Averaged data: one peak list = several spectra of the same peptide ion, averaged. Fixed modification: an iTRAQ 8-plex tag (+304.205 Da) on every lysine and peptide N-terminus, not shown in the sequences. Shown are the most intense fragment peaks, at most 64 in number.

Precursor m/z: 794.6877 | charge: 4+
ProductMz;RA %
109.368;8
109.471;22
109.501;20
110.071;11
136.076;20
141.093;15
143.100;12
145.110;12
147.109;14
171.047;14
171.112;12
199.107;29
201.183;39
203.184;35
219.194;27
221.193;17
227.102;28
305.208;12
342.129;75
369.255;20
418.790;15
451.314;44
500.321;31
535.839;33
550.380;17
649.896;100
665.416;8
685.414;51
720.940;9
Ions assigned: 451.314: y1+ +K; 550.380: y2+ +V; 665.416: y3+ +D; 369.255: b1++ +K; 418.790: b2++ +V; 500.321: b3++ +Y; 535.839: b4++ +A; 649.896: b6++ +LD; 685.414: b7++ +A; 171.112: int. AV; 199.107: int. PE-CO; 227.102: int. PE; 342.129: int. PED; 136.076: immonium Y; 305.208: intact tag
Candidate peptides:
#1 KVYALDAVFDNPEDVPEDVK - 90%
Monoisotopic mass: 3174.7217 Da | Intensity explained: 66% | Bonds covered: 9 of 19 | Protein: Enoyl-[acyl-carrier-protein] reductase [NADH], chloroplastic (MOD1, Q9SLA8) | Residues: 160-179 | Organism: Arabidopsis thaliana | Order taken from the database: L5-D6, V8-E17

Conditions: Taxonomy: Arabidopsis thaliana. The method of fragmentation was HCD.